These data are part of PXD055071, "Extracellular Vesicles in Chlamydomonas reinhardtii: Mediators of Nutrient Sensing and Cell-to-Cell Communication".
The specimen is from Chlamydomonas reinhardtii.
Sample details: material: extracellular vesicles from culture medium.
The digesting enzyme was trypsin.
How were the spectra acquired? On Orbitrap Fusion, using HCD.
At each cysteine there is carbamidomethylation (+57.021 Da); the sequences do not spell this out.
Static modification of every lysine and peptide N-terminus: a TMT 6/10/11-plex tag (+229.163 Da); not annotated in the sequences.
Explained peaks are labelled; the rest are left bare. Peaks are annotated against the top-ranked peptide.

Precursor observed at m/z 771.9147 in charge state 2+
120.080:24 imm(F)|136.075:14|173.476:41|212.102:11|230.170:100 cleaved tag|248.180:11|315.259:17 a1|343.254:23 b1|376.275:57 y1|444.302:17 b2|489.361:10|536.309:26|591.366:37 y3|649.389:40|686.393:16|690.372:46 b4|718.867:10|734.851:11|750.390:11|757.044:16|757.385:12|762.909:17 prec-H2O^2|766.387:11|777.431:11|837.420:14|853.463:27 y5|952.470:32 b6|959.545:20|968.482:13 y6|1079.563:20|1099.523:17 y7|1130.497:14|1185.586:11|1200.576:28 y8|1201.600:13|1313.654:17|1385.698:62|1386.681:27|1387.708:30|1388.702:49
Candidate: LTMDFDTNK
Assignment confidence: 99%
PTMs: only the fixed ones | Elemental formula: C62[13C]8H113N13[15N]2O21S | Matched intensity: 46% | Taxon: Chlamydomonas reinhardtii | Measured neutral mass: 1541.815 Da | Order not fixed by the main ion series: F5-D6, T7-N8